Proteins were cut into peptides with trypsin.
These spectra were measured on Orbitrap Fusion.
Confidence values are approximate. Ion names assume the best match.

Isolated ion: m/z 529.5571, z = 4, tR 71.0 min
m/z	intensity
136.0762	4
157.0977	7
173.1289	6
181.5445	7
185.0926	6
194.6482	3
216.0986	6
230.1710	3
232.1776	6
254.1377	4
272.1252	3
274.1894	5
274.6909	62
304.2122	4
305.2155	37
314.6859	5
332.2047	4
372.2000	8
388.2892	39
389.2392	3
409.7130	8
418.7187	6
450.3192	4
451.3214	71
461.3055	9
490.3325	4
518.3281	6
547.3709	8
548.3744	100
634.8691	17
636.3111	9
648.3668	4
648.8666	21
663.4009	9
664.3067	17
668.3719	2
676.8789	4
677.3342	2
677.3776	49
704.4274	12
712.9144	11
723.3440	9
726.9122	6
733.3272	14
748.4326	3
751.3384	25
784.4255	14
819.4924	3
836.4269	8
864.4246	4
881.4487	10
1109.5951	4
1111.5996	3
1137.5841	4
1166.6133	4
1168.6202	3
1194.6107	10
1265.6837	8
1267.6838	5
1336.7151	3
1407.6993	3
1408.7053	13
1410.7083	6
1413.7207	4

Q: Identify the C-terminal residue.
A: Lysine, symbol K.

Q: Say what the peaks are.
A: y1 +K[+304.2071] 451.3214, y2 +P 548.3744, y2(2+) 274.6909, y3 +D 663.4009, y3(2+) 332.2047, y5 +GV 819.4924, b2 +SQ 216.0986, b3 +R 372.2000, b5 +YE 664.3067, b6 +S 751.3384, b7 +L 864.4246, b8(2+) +K[+304.2071] 648.8666, b9(2+) +G 677.3776, b10(2+) +V 726.9122, b11(2+) +D 784.4255, b6-H2O 733.3272, b9-NH3 1336.7151, b9-H2O(2+) 668.3719, a5 636.3111, a6 723.3440, a7 836.4269, internal-GV 157.0977, internal-GVD 272.1252, internal-K[+304.2071]G 490.3325, internal-K[+304.2071]GVD 704.4274, Imm-Y 136.0762, intact tag 305.2155

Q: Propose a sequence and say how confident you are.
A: SQRYESLK[+304.2071]GVDPK[+304.2071]
ID confidence: 99%

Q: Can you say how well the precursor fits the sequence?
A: The deviation from the calculated m/z of 529.5568 is +0.6 ppm.

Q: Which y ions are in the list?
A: y1, y2, y3 and y5.